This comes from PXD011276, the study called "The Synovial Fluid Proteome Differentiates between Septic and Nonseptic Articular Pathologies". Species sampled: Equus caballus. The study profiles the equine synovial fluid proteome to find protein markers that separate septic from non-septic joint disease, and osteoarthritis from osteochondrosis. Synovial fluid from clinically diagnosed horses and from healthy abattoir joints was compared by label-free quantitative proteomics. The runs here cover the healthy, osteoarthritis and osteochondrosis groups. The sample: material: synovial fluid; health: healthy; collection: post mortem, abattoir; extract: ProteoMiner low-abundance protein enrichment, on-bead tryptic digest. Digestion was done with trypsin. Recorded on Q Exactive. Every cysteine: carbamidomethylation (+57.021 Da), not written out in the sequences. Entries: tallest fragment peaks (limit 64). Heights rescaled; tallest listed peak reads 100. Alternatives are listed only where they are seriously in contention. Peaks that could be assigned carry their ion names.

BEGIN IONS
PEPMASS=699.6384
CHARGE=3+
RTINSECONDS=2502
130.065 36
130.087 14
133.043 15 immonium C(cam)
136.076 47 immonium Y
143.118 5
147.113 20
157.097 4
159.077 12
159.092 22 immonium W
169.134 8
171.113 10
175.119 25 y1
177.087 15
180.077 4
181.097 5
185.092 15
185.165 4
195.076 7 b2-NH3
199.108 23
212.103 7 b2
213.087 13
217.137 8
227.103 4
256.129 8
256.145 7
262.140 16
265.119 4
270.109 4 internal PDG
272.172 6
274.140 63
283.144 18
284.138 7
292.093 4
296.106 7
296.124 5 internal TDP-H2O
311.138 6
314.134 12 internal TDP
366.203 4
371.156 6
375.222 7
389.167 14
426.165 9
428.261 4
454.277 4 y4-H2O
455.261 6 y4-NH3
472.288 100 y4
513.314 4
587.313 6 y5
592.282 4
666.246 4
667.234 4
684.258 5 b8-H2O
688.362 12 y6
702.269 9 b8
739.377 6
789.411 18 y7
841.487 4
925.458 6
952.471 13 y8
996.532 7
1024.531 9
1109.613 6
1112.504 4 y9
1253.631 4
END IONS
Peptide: NPDGSSSGPWCYTTDPTVR
Probability correct: 0.99
Also possible: nothing close
Mods: only the fixed ones
Chemical formula: C88H129N25O33S
Intensity explained: 42%
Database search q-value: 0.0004
Protein match: Prothrombin (F2, F7BFJ1)
Measured neutral mass: 2095.893 Da
Residues the ladder does not order: N1-P2, D3-G8, P9-W10, P16-V18